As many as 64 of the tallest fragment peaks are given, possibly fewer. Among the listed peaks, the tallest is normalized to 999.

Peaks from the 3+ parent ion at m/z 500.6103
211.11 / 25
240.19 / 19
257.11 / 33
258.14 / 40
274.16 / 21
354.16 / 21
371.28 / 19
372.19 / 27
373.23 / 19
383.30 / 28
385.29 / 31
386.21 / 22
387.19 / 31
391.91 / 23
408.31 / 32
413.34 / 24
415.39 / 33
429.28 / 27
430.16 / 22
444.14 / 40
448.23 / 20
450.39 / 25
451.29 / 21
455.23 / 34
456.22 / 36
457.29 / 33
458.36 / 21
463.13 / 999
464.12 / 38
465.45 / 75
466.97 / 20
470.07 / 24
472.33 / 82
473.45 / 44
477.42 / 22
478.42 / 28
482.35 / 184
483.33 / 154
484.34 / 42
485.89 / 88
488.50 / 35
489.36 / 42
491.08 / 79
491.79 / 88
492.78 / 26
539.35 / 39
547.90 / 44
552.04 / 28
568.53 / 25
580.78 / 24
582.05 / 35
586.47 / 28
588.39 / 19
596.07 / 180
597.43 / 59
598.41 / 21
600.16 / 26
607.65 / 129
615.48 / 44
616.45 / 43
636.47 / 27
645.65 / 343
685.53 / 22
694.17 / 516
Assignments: y10^3+ (463.13), y10^2+ (694.17), y9^2+ (645.65), y8^2+ (596.07), y4 (597.43), y3 (450.39), b2 (211.11), y4 M+1 (598.41)
Candidate peptides:
  LPVNFFK(+57.02)FQFR (high, 90%)
Modified residues: carbamidomethylation on K7; Bonds covered: 5 of 10; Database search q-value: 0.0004; From protein: C->U-editing enzyme APOBEC-2 (Apobec2, Q9WV35); Organism: Mus musculus; Stretches of unproven order: N4-K7, Q9-R11

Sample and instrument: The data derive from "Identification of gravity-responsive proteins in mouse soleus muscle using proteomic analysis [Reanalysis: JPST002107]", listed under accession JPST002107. Sample organism: Mus musculus. Proteomic study of mouse soleus muscle under altered gravity (spaceflight, hypergravity and hindlimb unloading) to find gravity-responsive proteins linked to muscle and bone loss. Muscles from male C57BL/6J mice were analysed against matched controls, and soluble and insoluble protein fractions appear to have been measured separately. Enzyme: trypsin. Analysis was carried out on LTQ Orbitrap Elite. MS2 resolution: low (0.5 m/z tolerance).